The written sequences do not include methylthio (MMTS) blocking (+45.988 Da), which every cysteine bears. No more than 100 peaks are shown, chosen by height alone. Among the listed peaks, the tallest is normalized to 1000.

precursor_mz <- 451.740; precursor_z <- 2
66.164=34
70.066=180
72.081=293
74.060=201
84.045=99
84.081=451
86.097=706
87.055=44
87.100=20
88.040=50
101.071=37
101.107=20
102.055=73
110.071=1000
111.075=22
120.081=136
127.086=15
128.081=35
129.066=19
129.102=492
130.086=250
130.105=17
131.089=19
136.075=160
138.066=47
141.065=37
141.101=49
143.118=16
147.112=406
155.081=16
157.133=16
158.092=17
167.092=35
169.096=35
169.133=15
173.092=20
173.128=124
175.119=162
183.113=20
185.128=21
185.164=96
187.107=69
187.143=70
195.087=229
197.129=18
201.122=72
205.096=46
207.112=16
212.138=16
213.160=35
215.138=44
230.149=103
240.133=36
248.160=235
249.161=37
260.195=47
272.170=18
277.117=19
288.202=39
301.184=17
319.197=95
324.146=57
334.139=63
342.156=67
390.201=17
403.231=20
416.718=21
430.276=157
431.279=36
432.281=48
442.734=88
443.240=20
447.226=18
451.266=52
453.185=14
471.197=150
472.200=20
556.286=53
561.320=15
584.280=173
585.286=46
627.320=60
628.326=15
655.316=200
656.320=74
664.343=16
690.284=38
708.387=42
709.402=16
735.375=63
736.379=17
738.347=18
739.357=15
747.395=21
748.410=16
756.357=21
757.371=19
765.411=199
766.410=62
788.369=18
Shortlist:
#1 HGFELATK (confident)
Elemental formula: C41H63N11O12; Calculated monoisotopic mass: 901.4658 Da; Explained intensity: 72%; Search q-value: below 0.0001; Measured neutral mass: 901.465 Da; Order not shown by the fragments: none
Fragment assignments: 74.060 is Imm-T, 84.045 is Imm-E-H2O, 84.081 is Imm-K-NH3, 86.097 is Imm-L/I, 87.100 is Imm-L/I isotope, 101.107 is Imm-K, 102.055 is Imm-E, 110.071 is Imm-H, 111.075 is Imm-H isotope, 120.081 is Imm-F, 129.102 is y1-H2O, 130.086 is y1-NH3, 130.105 is y1-H2O isotope, 131.089 is y1-NH3 isotope, 147.112 is y1, 155.081 is int AT-H2O, 157.133 is int LA-CO, 167.092 is a2, 173.092 is int AT, 185.128 is int LA, 195.087 is b2, 205.096 is int GF, 230.149 is y2-H2O, 248.160 is y2, 249.161 is y2 isotope, 277.117 is int FE, 301.184 is y3-H2O, 319.197 is y3, 324.146 is b3-H2O, 334.139 is int GFE, 342.156 is b3, 390.201 is int FEL, 432.281 is y4, 442.734 is p-H2O^2+, 443.240 is p-H2O^2+ isotope, 471.197 is b4, 472.200 is b4 isotope, 556.286 is a5, 561.320 is y5, 584.280 is b5, 585.286 is b5 isotope, 627.320 is a6, 628.326 is a6 isotope, 655.316 is b6, 656.320 is b6 isotope, 708.387 is y6, 738.347 is b7-H2O, 739.357 is b7-H2O isotope, 747.395 is y7-H2O, 756.357 is b7, 765.411 is y7, 766.410 is y7 isotope

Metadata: Species: Saccharomyces cerevisiae. Sample conditions: material: whole cell lysate, affinity pulldown eluate; medium: YPD; time: mid-exponential phase. Proteolysis: trypsin. Run on Q Exactive.